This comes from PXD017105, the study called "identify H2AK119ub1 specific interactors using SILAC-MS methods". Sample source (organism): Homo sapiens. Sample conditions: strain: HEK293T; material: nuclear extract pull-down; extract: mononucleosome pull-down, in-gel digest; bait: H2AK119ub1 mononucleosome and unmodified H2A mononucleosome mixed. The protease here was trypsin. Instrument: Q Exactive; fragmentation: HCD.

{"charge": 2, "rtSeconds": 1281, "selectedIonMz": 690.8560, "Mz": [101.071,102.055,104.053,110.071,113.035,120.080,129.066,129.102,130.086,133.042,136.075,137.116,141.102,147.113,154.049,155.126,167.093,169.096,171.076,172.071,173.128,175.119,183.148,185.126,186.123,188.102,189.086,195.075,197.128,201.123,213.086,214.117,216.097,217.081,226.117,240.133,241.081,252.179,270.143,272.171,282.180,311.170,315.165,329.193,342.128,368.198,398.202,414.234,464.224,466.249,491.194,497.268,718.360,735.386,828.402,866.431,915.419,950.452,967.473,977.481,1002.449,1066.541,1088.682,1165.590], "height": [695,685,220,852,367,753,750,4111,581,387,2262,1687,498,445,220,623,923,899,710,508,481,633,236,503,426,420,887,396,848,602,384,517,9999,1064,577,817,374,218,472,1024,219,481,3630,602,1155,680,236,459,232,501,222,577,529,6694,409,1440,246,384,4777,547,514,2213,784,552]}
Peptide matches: {"TNVVTMPTAH[Carbamidomethyl]PR": "moderate"}
Labelled peaks:
216.10 b2
735.39 y6
967.47 y8
315.17 b3
1066.54 y9
866.43 y7
272.17 y2
110.07 imm(H)
368.20 y6 2+
175.12 y1
201.12 int VT
497.27 b5-H2O
718.36 y6-NH3
214.12 int NV
466.25 y3
173.13 int VT-CO
270.14 int PTA
414.23 b4
186.12 int NV-CO
188.10 a2
950.45 y8-NH3
464.22 int PTAH[Carbamidomethyl]
104.05 imm(M)